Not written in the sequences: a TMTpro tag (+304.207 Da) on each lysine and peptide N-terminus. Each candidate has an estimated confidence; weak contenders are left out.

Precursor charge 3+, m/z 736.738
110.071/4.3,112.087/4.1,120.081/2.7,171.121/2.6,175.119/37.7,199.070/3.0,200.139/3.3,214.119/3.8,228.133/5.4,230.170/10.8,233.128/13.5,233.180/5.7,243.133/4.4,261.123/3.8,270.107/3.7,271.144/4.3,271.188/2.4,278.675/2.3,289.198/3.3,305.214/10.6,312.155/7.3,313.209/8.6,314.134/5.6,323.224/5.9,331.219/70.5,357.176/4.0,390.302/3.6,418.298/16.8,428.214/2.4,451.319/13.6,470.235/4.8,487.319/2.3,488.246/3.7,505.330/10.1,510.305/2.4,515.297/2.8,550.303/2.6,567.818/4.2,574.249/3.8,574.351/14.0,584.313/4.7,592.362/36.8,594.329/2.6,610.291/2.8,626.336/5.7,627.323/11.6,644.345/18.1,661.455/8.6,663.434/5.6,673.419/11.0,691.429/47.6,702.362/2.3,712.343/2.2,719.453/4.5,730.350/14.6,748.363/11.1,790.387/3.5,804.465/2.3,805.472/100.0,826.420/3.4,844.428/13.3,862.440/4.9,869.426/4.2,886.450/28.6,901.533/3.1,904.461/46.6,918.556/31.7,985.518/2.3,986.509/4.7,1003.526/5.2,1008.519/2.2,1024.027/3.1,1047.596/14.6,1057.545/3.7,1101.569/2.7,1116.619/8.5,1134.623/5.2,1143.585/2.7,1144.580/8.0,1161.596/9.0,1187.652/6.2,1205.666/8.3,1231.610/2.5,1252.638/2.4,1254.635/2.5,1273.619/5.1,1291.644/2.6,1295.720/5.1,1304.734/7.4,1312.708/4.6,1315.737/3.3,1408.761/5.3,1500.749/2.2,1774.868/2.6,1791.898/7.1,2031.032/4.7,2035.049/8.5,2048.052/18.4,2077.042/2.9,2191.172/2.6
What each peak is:
* 112.087 = R-17 immonium
* 175.119 = y1
* 200.139 = internal NL-28
* 214.119 = internal VN
* 228.133 = internal NL
* 233.128 = internal PY-28
* 243.133 = internal LE
* 261.123 = internal PY
* 305.214 = whole tag
* 313.209 = y2-18
* 314.134 = internal PTD
* 331.219 = y2
* 357.176 = internal NLE
* 390.302 = a1
* 418.298 = b1
* 470.235 = internal PTDR
* 487.319 = b2-18
* 505.330 = b2
* 574.249 = internal PYPTD
* 574.351 = b3-18
* 592.362 = b3
* 626.336 = y5-18
* 627.323 = y5-17
* 644.345 = y5
* 663.434 = a4
* 673.419 = b4-18
* 691.429 = b4
* 702.362 = y12^2+
* 730.350 = internal PYPTDR
* 790.387 = y6-17
* 805.472 = b5
* 886.450 = y7-18
* 901.533 = b6-17
* 904.461 = y7
* 918.556 = b6
* 985.518 = y8-18
* 986.509 = y8-17
* 1003.526 = y8
* 1047.596 = b7
* 1057.545 = y9-17
* 1116.619 = b8-18
* 1134.623 = b8
* 1143.585 = y10-18
* 1144.580 = y10-17
* 1161.596 = y10
* 1187.652 = b9-18
* 1205.666 = b9
* 1273.619 = y11-17
* 1304.734 = b10
* 1500.749 = y13-17
Peptide matches:
  LSSVNLESAVPYPTDRR	confident
Monoisotopic mass: 2207.1871 Da
Share of listed intensity explained: 74%
Cleavages seen: 13 of 16
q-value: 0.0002
Protein: Laminin subunit alpha-2 (Lama2, Q60675)
Location: 696-712
Protein's organism: Mus musculus
Residues the ladder does not order: P11-Y12, P13-D15

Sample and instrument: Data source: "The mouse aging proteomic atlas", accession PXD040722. Taxon: Mus musculus. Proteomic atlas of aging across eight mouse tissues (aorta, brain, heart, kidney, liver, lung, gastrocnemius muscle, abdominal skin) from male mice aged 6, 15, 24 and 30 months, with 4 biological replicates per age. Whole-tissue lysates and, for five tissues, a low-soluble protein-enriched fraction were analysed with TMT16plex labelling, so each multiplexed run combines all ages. Conditions of this sample: strain: C57BL/6J; genotype: wild type; mixed in run: ages 6, 15, 24 and 30 months. Digestion protease: trypsin. The mass spectrometer was Orbitrap Fusion Lumos.